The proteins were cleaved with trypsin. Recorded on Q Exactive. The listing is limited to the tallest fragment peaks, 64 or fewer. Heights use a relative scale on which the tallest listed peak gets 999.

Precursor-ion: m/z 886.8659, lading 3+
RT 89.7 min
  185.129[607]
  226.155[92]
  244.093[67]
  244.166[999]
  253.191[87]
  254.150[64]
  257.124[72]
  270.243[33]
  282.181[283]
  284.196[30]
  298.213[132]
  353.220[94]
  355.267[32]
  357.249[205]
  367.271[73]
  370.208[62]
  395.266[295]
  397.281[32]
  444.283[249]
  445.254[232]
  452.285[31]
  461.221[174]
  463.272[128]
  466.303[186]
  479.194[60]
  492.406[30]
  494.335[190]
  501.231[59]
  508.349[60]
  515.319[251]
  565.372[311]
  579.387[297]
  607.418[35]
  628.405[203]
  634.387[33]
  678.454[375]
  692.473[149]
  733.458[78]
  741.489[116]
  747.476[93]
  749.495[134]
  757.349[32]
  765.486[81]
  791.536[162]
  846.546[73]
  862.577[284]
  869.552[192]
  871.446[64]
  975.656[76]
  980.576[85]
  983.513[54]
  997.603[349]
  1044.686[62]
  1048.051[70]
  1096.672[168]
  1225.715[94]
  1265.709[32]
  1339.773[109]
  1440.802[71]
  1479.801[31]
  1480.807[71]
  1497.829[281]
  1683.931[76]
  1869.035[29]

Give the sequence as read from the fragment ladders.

Neutral precursor mass: 2657.576 Da, from m/z 886.8659 at charge 3+.

Here is the y series, read from the C-terminus and starting from water plus a proton (19.018):
y2 244.166: +225.148 = a gap that could be K + P
y3 357.249: +113.083 = L/I
y4 444.283: +87.034 = S
y5 515.319: +71.036 = A
y6 628.405: +113.086 = L/I
y7 741.489: +113.084 = L/I
y8 869.552: +128.063 = Q
y9 997.603: +128.051 = Q
y10 1096.672: +99.069 = V
y11 1225.715: +129.043 = E
y12 1339.773: +114.058 = N
y13 1440.802: +101.029 = T
y14 1497.829: +57.027 = G
y16 1683.931: +186.102 = a gap that could be S + V
What is left from the last y ion to MH+: 974.65 = a gap that this step does not resolve

b ions read from the N-terminal end; the starting point is a proton (1.007):
b2 185.129: +184.122 = a gap that could be A + L/I
b3 298.213: +113.084 = L/I
b4 395.266: +97.053 = P
b5 466.303: +71.037 = A
b6 579.387: +113.084 = L/I
b7 692.473: +113.086 = L/I
b8 791.536: +99.063 = V
b9 862.577: +71.041 = A
b10 975.656: +113.079 = L/I

Together the steps give <184.122>LPALLVAL<186.102>GTNEVQQLLASL<225.148>, with each open stretch written as its mass. Each L may be isoleucine.

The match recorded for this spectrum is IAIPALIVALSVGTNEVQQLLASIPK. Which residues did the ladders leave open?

184.122 = IA (calculated 184.121)
186.102 = SV (calculated 186.100)
225.148 = PK (calculated 225.148)
Whole peptide: calculated 2657.573 Da, measured 2657.576.

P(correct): 0.99
Fragment ions:
185.129 → b2
226.155 → y2-H2O
244.093 → NE internal
244.166 → y2
257.124 → QQ internal
282.181 → AIP internal
284.196 → IVA internal
298.213 → b3
353.220 → AIPA internal
357.249 → y3
367.271 → a4
370.208 → QQL internal
395.266 → b4
397.281 → ALIV internal
444.283 → y4
466.303 → b5
494.335 → PALIV internal
515.319 → y5
565.372 → PALIVA internal
579.387 → b6
628.405 → y6
692.473 → b7
741.489 → y7
791.536 → b8
862.577 → b9
869.552 → y8
975.656 → b10
980.576 → y9-NH3
997.603 → y9
1044.686 → b11-H2O
1096.672 → y10
1225.715 → y11
1339.773 → y12
1440.802 → y13
1480.807 → y14-NH3
1497.829 → y14
1683.931 → y16